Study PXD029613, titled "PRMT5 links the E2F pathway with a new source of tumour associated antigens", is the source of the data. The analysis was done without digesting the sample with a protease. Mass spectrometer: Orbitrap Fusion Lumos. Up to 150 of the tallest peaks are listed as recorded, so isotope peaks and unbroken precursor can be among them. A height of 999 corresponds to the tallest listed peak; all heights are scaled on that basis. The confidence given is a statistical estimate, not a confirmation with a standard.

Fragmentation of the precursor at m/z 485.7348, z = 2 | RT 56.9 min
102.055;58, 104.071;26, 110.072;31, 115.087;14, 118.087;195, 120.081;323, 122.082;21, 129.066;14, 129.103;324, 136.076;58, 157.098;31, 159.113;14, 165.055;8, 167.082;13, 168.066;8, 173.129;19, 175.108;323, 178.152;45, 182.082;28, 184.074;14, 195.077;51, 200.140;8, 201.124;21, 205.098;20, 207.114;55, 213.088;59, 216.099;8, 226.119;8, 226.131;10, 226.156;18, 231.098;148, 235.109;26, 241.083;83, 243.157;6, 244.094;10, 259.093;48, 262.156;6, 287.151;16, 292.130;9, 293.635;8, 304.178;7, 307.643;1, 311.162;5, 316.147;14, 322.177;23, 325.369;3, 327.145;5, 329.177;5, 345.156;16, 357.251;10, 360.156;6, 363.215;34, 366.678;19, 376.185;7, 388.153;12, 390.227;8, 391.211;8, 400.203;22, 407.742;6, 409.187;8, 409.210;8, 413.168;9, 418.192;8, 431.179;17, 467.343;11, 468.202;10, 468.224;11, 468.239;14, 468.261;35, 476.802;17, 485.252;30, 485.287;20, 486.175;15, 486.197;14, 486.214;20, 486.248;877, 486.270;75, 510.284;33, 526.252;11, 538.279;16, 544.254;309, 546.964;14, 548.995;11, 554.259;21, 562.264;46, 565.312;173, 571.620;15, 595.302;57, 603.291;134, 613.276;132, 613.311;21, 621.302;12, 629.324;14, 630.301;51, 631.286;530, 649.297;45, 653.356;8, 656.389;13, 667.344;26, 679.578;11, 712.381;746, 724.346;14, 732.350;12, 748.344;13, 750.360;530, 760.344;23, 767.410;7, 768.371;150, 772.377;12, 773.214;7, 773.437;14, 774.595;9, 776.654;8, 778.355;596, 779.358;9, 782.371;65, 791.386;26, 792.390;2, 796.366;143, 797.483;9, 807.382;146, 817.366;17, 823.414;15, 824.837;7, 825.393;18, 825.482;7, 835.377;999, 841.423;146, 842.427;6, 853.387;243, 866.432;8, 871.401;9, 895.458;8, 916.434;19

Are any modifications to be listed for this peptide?
No, none to report.

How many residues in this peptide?
Length: 8 residues.

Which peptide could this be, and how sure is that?
EEFRSFGV, 99%

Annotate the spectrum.
835.377 b7-H2O+; 712.381 y6+; 778.355 b6-H2O+; 631.286 b5-H2O+; 120.081 F immonium; 175.108 y2+; 544.254 b4-H2O+; 853.387 b7+; 118.087 y1+; 565.312 y5+; 768.371 a6+; 231.098 a2+; 841.423 y7+; 796.366 b6+; 241.083 b2-H2O+; 102.055 a1+; 207.114 int(SF-CO); 259.093 b2+; 562.264 b4+; 649.297 b5+; 157.098 y2-H2O+; 235.109 int(SF); 322.177 y3+; 205.098 int(FG); 825.393 a7+; 538.279 int(FRSF); 823.414 y7-H2O+; 316.147 b5-H2O++; 388.153 b3-H2O+; 621.302 a5+; 292.130 int(SFG); 779.358 b6-H2O+ isotope; 409.210 y4+; 391.211 int(FRS); 418.192 b7-H2O++; 304.178 int(FR); 842.427 y7+ isotope

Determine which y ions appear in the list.
y1, y2, y3, y4, y5, y6 and y7.

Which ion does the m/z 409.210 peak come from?
For m/z 409.210, the assignment is y4+: the last 4 residues (SFGV), charge 1+.